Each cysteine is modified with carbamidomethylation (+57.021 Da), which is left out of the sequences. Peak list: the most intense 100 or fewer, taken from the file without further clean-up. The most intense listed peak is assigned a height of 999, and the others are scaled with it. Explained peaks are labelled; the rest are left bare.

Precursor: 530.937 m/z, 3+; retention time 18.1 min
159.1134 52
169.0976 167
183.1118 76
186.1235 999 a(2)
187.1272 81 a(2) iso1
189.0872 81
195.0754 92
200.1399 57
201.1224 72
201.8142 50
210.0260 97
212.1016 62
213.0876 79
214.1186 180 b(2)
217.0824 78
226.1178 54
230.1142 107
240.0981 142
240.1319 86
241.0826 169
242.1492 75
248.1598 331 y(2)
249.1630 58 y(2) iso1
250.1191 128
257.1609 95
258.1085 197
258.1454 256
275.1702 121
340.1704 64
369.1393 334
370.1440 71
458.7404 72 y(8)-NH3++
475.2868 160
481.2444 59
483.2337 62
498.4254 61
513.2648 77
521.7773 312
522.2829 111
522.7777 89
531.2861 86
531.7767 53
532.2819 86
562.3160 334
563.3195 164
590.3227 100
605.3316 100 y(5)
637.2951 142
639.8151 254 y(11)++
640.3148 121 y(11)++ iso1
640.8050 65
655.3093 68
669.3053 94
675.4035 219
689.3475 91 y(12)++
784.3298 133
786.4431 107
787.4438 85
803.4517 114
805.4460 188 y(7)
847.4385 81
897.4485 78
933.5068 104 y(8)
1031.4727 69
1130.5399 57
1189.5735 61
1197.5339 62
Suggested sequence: NVVSEEQSINKDTK [0.90]
Monoisotopic mass: 1589.7897 Da | Bonds covered: 6 of 13 | Measured neutral mass: 1589.789 Da

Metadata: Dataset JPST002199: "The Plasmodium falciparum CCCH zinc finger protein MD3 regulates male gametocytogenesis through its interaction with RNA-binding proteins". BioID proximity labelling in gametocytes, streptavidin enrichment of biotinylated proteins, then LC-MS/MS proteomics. The sample: organism: Plasmodium falciparum. The proteins had been digested by trypsin. Fragmentation used: HCD.